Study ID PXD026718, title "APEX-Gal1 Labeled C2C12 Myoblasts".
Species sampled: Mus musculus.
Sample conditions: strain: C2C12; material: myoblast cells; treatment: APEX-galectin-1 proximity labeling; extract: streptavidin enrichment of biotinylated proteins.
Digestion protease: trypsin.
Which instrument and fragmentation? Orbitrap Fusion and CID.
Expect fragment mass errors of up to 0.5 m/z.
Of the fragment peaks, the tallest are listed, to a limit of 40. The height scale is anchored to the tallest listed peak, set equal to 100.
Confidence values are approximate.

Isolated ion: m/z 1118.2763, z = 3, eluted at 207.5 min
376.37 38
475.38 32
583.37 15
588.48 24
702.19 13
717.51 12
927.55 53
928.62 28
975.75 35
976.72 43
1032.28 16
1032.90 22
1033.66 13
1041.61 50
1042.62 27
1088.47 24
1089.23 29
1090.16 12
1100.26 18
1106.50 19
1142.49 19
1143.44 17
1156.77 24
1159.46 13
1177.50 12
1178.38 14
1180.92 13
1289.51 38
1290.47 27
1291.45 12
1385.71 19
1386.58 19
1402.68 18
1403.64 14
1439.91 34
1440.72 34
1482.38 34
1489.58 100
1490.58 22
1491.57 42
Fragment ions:
| m/z | ion |
|---|---|
| 376.37 | y1 |
| 475.38 | y2 |
| 588.48 | y3 |
| 717.51 | y4 |
| 927.55 | y6 |
| 1041.61 | y7 |
| 1142.49 | y8 |
| 1289.51 | y9 |
| 1402.68 | y10 |
| 702.19 | y10 2+ |
| 1180.92 | y21 2+ |
| 583.37 | b6 |
| 1106.50 | b11 |
| 1177.50 | b12 |
| 975.75 | b21 2+ |
| 1032.90 | b22 2+ |
| 1156.77 | b24 2+ |
| 1439.91 | b29 2+ |
| 1489.58 | b30 2+ |
| 1159.46 | b12-H2O |
| 1088.47 | y19 2+ or b11-H2O |
| 1385.71 | y25 2+ or y10-NH3 |
| 928.62 | y6 isotope |
| 1042.62 | y7 isotope |
| 1143.44 | y8 isotope |
| 1290.47 | y9 isotope |
| 1403.64 | y10 isotope |
Sequence: DGSIPLPAEILAGGC(cam)AGGSQVIFTNPLEIVK(tmt) (0.99)
Molecular formula: C147[13C]4H247N36[15N]O46S | Matched intensity: 71% | Backbone bonds with an ion: 13 of 30 | Taxon: Mus musculus | Order not shown by the fragments: D1-L6, P7-I10, G13-V21, P26-L27